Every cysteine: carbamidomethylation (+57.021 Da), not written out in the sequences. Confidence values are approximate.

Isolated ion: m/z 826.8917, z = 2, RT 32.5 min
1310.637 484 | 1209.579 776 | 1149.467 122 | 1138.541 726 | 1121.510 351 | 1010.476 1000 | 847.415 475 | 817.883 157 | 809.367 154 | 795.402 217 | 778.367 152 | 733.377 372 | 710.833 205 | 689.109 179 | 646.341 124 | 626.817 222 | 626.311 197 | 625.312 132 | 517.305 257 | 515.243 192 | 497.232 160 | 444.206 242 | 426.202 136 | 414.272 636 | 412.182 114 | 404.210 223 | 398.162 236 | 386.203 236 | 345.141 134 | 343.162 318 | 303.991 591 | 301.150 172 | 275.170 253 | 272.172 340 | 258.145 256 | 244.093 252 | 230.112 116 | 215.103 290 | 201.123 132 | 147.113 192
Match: VDQTAQYNSELEQK, probability 0.99
Modified residues: none; Formula: C69H109N19O28; Monoisotopic mass: 1651.7689 Da; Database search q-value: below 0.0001; Source protein: GRIP and coiled-coil domain containing 2 (GCC2, E1BB16); Location: 628-641; Taxon: Bos taurus; Precursor neutral mass: 1651.769 Da; Residues the ladder does not order: V1-D2
Peaks accounted for:
1310.637 484 y11 | 1209.579 776 y10 | 1149.467 122 unknown | 1138.541 726 y9 | 1121.510 351 y9-NH3 | 1010.476 1000 y8 | 847.415 475 y7 | 817.883 157 p-H2O^2 | 809.367 154 unknown | 795.402 217 unknown | 778.367 152 unknown | 733.377 372 y6 | 710.833 205 y12-H2O^2 | 689.109 179 unknown | 646.341 124 y5 | 626.817 222 unknown | 626.311 197 unknown | 625.312 132 unknown | 517.305 257 y4 | 515.243 192 b5 | 497.232 160 b5-H2O | 444.206 242 b4 | 426.202 136 b4-H2O | 414.272 636 unknown | 412.182 114 unknown | 404.210 223 y3 | 398.162 236 unknown | 386.203 236 y3-H2O | 345.141 134 internal DQT | 343.162 318 b3 | 303.991 591 unknown | 301.150 172 internal QTA | 275.170 253 y2 | 272.172 340 unknown | 258.145 256 y2-NH3 | 244.093 252 internal DQ | 230.112 116 internal QT | 215.103 290 b2 | 201.123 132 unknown | 147.113 192 y1

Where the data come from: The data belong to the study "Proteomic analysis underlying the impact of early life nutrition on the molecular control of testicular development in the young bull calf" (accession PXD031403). The sample originates from Bos taurus. Recorded for this sample: material: testes parenchyma. The protease used was trypsin. Acquired on Q Exactive with HCD.